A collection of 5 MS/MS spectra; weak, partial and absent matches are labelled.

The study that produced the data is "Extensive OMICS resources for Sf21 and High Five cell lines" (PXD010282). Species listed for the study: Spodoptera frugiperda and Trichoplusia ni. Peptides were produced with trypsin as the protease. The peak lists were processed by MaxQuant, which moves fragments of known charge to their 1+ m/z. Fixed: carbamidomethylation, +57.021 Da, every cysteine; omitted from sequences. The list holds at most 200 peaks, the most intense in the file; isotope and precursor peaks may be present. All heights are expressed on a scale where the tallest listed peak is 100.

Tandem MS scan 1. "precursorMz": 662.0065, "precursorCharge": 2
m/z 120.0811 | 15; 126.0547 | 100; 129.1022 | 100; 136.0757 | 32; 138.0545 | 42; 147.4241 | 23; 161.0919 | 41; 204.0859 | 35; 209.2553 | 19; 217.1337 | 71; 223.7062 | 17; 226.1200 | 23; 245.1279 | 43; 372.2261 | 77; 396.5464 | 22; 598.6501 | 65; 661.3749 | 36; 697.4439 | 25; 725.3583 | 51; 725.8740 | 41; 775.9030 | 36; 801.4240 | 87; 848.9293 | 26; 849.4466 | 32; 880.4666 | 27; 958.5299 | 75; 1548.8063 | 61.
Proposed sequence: unassigned

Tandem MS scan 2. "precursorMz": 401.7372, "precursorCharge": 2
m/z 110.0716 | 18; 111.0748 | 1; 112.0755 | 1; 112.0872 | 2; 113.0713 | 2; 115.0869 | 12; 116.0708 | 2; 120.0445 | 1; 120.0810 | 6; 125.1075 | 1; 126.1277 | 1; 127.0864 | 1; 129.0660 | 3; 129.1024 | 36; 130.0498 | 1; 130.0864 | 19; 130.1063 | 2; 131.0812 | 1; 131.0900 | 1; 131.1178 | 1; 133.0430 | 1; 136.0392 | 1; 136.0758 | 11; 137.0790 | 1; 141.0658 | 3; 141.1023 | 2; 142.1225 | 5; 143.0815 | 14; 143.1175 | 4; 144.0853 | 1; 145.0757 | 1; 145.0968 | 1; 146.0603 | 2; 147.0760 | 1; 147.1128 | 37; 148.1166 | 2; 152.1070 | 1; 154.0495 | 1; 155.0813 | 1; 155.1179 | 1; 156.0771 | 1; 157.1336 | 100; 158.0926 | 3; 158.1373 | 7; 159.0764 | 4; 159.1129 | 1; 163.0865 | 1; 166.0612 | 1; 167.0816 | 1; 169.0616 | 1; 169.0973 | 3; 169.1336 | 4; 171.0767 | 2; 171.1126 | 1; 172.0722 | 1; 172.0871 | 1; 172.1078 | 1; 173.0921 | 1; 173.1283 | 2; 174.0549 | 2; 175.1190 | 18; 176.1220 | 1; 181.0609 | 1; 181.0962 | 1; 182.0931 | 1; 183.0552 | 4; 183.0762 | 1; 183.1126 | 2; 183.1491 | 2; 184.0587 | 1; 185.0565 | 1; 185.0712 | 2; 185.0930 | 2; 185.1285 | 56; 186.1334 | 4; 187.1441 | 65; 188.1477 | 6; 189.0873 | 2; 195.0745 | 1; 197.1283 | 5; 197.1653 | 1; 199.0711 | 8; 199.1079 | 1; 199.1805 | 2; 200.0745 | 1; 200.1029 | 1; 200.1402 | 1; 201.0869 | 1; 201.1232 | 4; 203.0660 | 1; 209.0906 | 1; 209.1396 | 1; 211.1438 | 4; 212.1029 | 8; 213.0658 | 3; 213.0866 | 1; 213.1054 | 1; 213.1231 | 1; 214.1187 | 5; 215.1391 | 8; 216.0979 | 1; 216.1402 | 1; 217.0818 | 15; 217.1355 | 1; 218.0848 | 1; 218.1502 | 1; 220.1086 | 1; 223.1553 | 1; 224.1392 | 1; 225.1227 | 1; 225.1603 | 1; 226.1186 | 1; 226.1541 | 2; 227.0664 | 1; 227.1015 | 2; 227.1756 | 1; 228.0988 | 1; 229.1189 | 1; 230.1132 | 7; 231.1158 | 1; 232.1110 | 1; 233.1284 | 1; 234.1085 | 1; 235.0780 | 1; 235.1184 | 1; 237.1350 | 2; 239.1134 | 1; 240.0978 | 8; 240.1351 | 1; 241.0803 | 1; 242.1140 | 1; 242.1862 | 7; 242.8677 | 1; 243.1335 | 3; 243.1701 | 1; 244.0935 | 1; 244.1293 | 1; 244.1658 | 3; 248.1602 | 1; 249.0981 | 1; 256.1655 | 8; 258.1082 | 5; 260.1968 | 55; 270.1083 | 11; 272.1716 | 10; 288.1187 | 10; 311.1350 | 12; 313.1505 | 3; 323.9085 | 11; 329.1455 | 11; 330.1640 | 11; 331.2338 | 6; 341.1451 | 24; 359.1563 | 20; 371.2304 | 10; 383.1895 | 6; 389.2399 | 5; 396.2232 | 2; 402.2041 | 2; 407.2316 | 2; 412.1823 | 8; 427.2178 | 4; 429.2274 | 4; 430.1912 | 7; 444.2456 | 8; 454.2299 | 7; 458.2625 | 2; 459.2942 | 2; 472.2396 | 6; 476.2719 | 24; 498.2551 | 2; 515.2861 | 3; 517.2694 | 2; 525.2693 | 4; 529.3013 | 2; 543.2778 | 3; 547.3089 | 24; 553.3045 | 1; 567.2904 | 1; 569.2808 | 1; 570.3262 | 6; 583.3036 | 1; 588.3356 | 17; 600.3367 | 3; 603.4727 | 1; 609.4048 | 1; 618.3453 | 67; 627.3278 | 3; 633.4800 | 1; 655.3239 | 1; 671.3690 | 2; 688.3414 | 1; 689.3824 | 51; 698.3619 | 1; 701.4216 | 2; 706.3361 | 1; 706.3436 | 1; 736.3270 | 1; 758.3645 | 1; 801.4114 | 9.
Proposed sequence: LAAASELK
Confidence in the match: confident, 98%
Other contenders: none found
Molecular formula: C35H63N9O12; Calculated monoisotopic mass: 801.4596 Da; Explained intensity: 60%
Fragment annotation: 157.1336 a2, 618.3453 y6, 185.1285 b2, 260.1968 y2, 689.3824 y7, 147.1128 y1, 129.1024 y1-H2O, 476.2719 y4, 547.3089 y5, 359.1563 int. AASE, 130.0864 y1-NH3, 217.0818 int. SE, 143.0815 int. AA, 115.0869 int. AA-CO, 270.1083 int. ASE-H2O, 330.1640 int. SEL, 371.2304 y3-H2O, 288.1187 int. ASE, 256.1655 b3, 212.1029 int. AAS-H2O, 199.0711 int. SE-H2O, 215.1391 int. EL-CO, 230.1132 int. AAS, 242.1862 y2-H2O, 158.1373 a2 iso1, 214.1187 int. AAA, 389.2399 y3, 159.0764 int. AS, 186.1334 b2 iso1, 525.2693 b6-H2O, 243.1335 int. EL, 543.2778 b6, 141.0658 int. AS-H2O, 515.2861 a6, 600.3367 y6-H2O, 148.1166 y1 iso1, 189.0873 int. SE-CO, 671.3690 y7-H2O, 458.2625 y4-H2O, 130.1063 y1-H2O iso1, 396.2232 b5-H2O, 529.3013 y5-H2O, 243.1701 y2-NH3, 131.0812 int. AS-CO, 218.0848 int. SE iso1, 131.0900 y1-NH3 iso1, 231.1158 int. AAS iso1, 225.1227 int. EL-H2O, 200.0745 int. SE-H2O iso1, 213.1054 int. AAS-H2O iso1, 144.0853 int. AA iso1, 216.1402 int. EL-CO iso1

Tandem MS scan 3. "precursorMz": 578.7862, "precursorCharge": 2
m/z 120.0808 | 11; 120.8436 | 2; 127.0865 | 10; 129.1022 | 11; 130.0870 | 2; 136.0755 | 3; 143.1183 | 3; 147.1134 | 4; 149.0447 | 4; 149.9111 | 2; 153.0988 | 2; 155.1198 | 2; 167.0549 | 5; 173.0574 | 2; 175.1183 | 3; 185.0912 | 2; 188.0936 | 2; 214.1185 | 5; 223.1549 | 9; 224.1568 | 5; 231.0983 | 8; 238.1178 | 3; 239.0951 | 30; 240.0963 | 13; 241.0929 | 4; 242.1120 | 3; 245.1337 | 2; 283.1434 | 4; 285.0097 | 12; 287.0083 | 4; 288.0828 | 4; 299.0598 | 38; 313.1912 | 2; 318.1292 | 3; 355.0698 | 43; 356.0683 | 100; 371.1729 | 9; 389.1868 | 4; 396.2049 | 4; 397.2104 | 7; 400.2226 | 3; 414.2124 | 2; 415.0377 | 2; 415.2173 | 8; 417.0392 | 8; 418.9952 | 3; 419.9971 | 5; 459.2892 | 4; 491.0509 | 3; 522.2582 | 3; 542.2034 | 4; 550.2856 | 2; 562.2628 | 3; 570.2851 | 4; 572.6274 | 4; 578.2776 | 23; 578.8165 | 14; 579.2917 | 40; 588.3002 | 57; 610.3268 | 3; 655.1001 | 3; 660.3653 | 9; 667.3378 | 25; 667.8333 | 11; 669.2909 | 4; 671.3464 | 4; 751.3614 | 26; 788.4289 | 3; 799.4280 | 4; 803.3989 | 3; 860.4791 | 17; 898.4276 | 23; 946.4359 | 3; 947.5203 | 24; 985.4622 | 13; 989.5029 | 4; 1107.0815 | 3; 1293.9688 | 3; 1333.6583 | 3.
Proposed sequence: not identified

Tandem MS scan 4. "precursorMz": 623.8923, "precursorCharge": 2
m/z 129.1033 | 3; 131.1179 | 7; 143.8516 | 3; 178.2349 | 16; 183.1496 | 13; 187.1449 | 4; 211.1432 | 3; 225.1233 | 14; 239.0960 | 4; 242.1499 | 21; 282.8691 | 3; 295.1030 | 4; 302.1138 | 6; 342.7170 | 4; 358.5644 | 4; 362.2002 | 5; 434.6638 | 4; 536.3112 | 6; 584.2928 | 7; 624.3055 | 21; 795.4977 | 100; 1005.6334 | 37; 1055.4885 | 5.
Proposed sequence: LQPIPPDLLLK
Confidence in the match: tentative, 60%
Other contenders: none found
Fragment annotation: 795.4977 y7, 1005.6334 y9, 242.1499 b2, 225.1233 b2-NH3, 183.1496 int. PI-CO, 536.3112 int. PPDLL, 211.1432 int. PI, 129.1033 y1-H2O

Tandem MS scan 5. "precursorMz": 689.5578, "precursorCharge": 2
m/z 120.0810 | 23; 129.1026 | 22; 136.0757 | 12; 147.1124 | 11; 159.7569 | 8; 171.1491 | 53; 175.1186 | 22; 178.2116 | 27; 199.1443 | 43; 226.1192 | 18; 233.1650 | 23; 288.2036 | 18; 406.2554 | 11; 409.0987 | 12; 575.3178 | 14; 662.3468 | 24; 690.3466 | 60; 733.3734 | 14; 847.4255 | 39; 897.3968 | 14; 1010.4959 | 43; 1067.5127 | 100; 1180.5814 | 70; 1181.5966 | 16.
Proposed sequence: none found